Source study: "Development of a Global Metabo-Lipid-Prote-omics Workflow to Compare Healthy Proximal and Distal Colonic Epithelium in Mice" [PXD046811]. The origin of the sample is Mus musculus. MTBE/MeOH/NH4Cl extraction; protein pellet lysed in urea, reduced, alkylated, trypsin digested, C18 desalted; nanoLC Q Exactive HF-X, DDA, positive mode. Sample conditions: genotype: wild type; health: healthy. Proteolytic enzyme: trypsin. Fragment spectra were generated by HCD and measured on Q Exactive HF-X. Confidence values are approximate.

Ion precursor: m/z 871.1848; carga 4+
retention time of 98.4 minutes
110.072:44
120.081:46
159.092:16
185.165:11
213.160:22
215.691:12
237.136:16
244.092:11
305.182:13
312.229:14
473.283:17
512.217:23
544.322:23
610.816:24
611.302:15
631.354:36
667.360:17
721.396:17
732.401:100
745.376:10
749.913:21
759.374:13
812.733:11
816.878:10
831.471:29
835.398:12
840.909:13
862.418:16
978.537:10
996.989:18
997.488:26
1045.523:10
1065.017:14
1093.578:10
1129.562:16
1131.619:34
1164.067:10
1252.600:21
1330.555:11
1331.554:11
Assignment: VHLAEKGDGAELIWDKDDPPAMDFVTSAANLR
Conf.: 90%
Next best: none in contention
Modifications: none
Theoretical neutral mass: 3480.6984 Da
Mass error: +3.4 ppm
Explained intensity: 67%
Assigned peaks:
| m/z | ion |
|---|---|
| 732.40 | y7 |
| 120.08 | Imm-F |
| 110.07 | Imm-H |
| 631.35 | y6 |
| 831.47 | y8 |
| 997.49 | b18^2+ isotope |
| 610.82 | b12^2+ |
| 544.32 | y5 |
| 512.22 | int PPAMD |
| 1252.60 | b23^2+ |
| 996.99 | b18^2+ |
| 473.28 | y4 |
| 667.36 | b13^2+ |
| 1129.56 | b21^2+ |
| 159.09 | Imm-W |
| 237.14 | b2 |
| 835.40 | b23^3+ |
| 244.09 | int DGA |
| 745.38 | y14^2+ |
| 1045.52 | b19^2+ |
| 1093.58 | y10 |
| 978.54 | y9 |